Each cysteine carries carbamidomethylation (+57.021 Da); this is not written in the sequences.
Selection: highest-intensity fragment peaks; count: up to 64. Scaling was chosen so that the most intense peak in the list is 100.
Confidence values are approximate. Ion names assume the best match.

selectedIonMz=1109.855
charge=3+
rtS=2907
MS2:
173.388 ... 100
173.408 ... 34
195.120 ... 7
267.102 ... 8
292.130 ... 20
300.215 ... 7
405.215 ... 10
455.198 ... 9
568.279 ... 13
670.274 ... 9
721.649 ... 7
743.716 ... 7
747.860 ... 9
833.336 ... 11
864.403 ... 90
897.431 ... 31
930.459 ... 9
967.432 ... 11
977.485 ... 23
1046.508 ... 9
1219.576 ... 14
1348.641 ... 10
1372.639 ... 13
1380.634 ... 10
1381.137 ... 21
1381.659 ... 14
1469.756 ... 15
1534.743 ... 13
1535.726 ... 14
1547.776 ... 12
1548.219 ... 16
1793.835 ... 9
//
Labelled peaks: 864.403 y7, 977.485 y8, 1219.576 y10, 1793.835 y14, 897.431 y14++, 1380.634 y24++, 292.130 b3, 405.215 b4, 568.279 b5, 1534.743 b15, 1381.137 y24++ isotope
Possible sequences: {"GYAIYPGGQSENPLSPWYQNQIPDWFSGR": "90%"}
Modifications: none; Chemical formula: C154H211N39O45; Matched intensity: 44%; Backbone bonds with an ion: 7 of 28; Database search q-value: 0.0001; Stretches of unproven order: G1-A3, P6-S15, P16-Q19, N20-Q21, P23-R29

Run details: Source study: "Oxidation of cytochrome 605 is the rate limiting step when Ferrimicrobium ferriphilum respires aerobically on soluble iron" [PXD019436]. Species: Ferrimicrobium acidiphilum DSM 19497. Sample conditions: run type: fraction series; strain: DSM 19497; material: cells; fraction: basic reverse phase fraction 04. The digestion used trypsin. Mass spectrometer Orbitrap Fusion, fragmentation HCD.